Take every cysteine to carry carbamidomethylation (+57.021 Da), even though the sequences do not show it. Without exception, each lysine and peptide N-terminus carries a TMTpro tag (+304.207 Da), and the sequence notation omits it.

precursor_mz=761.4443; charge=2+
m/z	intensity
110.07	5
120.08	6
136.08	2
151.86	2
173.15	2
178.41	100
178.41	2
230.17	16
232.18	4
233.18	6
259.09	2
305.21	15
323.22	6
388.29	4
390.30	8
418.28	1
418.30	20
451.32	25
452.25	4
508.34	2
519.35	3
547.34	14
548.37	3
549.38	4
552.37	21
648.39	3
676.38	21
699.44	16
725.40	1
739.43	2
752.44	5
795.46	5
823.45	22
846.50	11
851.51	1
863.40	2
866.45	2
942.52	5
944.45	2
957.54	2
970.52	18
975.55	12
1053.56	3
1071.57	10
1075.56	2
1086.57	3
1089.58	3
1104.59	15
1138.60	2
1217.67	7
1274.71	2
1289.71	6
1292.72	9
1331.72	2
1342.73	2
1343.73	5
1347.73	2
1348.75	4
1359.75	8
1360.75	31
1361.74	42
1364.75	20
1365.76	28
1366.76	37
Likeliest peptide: LEEFFTK - leaning; alternatively IEEFFTK - doubtful
Assigned peaks (best match): 120.08: imm. F, 305.21: intact tag, 390.30: a1, 418.30: b1, 451.32: y1, 519.35: a2, 547.34: b2, 552.37: y2, 648.39: a3, 676.38: b3, 699.44: y3, 752.44: p-H2O^2, 795.46: a4, 823.45: b4, 846.50: y4, 942.52: a5, 957.54: y5-H2O, 970.52: b5, 975.55: y5, 1053.56: b6-H2O, 1071.57: b6, 1086.57: y6-H2O, 1104.59: y6

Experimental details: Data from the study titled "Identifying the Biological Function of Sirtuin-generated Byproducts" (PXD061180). The sample was prepared from Homo sapiens. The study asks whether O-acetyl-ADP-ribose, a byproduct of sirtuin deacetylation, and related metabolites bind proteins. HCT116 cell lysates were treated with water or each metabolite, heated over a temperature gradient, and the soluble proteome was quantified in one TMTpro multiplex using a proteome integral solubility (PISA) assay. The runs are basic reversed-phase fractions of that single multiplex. The sample: strain: HCT116; material: cell lysate; extract: soluble fraction after 48-58 °C heat gradient; multiplexed treatments: water control, O-acetyl-ADP-ribose, ADP-ribose, nicotinamide, NAD, AMP (1 mM each). Protein cleavage by trypsin. Acquisition: HCD on Orbitrap Fusion Lumos.